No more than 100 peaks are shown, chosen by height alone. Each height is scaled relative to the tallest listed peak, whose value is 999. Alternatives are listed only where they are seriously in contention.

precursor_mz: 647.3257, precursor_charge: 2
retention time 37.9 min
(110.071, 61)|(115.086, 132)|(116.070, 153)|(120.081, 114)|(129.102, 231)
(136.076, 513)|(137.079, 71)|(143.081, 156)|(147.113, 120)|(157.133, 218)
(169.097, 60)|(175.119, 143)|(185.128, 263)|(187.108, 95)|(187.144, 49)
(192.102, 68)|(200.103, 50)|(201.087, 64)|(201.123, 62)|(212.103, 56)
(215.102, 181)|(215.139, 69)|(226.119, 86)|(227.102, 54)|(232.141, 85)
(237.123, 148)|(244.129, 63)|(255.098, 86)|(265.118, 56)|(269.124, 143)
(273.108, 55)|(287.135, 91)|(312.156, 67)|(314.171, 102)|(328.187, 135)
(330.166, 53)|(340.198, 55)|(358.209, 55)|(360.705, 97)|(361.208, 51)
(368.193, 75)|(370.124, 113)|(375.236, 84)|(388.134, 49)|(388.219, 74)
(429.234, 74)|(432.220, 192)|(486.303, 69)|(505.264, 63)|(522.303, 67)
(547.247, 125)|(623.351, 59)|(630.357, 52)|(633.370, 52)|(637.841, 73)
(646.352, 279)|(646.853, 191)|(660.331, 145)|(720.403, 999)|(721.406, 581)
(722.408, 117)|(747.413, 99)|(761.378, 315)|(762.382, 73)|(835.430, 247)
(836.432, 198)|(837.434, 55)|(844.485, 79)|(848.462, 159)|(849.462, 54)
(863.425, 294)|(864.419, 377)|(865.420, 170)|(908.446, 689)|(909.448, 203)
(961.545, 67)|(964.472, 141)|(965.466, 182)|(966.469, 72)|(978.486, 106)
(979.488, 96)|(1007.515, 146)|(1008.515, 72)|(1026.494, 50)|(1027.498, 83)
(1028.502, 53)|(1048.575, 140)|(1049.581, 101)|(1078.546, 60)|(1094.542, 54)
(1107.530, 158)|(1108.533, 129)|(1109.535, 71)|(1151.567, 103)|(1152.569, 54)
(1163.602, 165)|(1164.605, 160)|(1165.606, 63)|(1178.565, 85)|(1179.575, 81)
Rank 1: AAGSVFTLDAEGR - 99%
Molecular formula: C55H88N16O20
Error: +0.6 ppm
Matched intensity: 25%
Bond coverage: 10 of 12
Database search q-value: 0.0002
Termini: one end was not made by the enzyme
Residues the ladder does not order: A10-E11
Fragment annotation: 115.086 a2, 120.081 imm F, 143.081 b2, 175.119 y1, 200.103 b3, 226.119 int. GSV-H2O, 232.141 y2, 244.129 int. GSV, 269.124 b4-H2O, 287.135 b4, 312.156 int. TLD-H2O, 330.166 int. TLD, 368.193 b5-H2O, 432.220 y4, 547.247 y5, 660.331 y6, 761.378 y7, 762.382 y7 isotope, 908.446 y8, 909.448 y8 isotope, 1007.515 y9, 1008.515 y9 isotope, 1094.542 y10, 1151.567 y11, 1152.569 y11 isotope

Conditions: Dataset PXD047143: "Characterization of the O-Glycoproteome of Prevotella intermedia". organism=Prevotella intermedia ATCC 25611 = DSM 20706. The sample: strain: ATCC 25611. Protease used: trypsin. Mass spectrometer: Orbitrap Fusion Lumos.